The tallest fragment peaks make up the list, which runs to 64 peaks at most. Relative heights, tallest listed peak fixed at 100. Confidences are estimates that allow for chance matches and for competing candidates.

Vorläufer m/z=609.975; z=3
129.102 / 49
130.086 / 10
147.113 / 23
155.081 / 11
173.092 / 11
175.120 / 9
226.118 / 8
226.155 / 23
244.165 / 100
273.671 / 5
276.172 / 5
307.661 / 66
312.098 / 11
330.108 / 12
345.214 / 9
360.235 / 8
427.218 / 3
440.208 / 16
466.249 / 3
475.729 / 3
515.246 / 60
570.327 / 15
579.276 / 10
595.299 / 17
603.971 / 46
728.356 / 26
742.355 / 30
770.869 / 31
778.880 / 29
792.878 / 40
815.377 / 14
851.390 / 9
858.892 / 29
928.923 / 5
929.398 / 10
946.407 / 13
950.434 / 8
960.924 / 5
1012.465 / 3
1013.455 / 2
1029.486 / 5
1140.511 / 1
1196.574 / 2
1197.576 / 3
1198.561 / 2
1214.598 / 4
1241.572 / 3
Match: RRWDQTADQTPGATPK, fairly high, 90%
Mods: none | Theoretical neutral mass: 1826.9024 Da | Source protein: Splicing factor 3B subunit 1 (Sf3b1, Q99NB9) | Position in protein: 198-213 | Precursor neutral mass: 1826.903 Da
Peaks accounted for: 129.10 is y1-H2O | 130.09 is y1-NH3 | 147.11 is y1 | 155.08 is int(PG) | 173.09 is int(TA) | 226.12 is int(PGA) | 226.16 is y2-H2O | 244.17 is y2 | 307.66 is b4++ | 345.21 is y3 | 515.25 is b8++ | 570.33 is y6 | 579.28 is b9++ | 603.97 is precursor-H2O+++ | 742.36 is b13++ | 792.88 is b14++ | 1012.47 is b8-NH3 | 1029.49 is b8 | 1140.51 is b9-NH3 | 1197.58 is y12-NH3 | 1214.60 is y12 | 1241.57 is b10-NH3

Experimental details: Organism: Mus musculus. The sample: material: nuclear extract; extract: GFP-trap immunoprecipitate. Cleaved with trypsin. Acquisition: HCD on Q Exactive HF-X.